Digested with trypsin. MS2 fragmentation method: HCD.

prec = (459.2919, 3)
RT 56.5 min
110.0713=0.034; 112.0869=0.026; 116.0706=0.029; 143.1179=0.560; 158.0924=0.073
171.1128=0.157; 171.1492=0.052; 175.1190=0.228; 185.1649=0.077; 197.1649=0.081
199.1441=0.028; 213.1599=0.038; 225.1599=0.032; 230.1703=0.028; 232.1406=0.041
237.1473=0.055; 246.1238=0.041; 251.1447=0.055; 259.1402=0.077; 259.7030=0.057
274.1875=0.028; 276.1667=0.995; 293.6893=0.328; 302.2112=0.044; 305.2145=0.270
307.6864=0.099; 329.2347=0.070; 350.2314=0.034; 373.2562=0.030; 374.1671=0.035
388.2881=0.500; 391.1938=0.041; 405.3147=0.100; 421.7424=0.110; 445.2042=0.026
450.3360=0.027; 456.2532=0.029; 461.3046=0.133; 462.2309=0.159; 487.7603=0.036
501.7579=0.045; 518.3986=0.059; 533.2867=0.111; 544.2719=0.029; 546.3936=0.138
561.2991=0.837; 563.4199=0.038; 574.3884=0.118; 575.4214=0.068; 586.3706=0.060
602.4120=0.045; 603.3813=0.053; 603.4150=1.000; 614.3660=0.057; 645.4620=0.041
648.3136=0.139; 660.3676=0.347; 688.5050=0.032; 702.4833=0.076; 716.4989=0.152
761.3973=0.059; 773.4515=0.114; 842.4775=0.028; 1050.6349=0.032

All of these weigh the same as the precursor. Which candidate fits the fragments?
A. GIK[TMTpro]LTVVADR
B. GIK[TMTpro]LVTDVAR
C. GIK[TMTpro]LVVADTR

The answer is C, GIK[TMTpro]LVVADTR. The b and y ion matches total 8 for A, 9 for B and 12 for C.

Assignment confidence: 99%
Explained peaks:
immonium R-NH3 112.0869
a2 143.1179
y1-NH3 158.0924
b2 171.1128
int. VV-CO 171.1492
y1 175.1190
int. LV-CO 185.1649
int. VV 199.1441
int. LV 213.1599
y2-NH3 259.1402
y2 276.1667
b3++ 302.2112
tag ion 305.2145
y3-NH3 374.1671
y3 391.1938
y4-NH3 445.2042
y4 462.2309
int. IK[TMTpro]-CO 518.3986
y5-NH3 544.2719
int. IK[TMTpro] 546.3936
y5 561.2991
a3 575.4214
y8++ 603.3813
b3 603.4150
int. K[TMTpro]LV 645.4620
y6 660.3676
a4 688.5050
b4 716.4989
y7 773.4515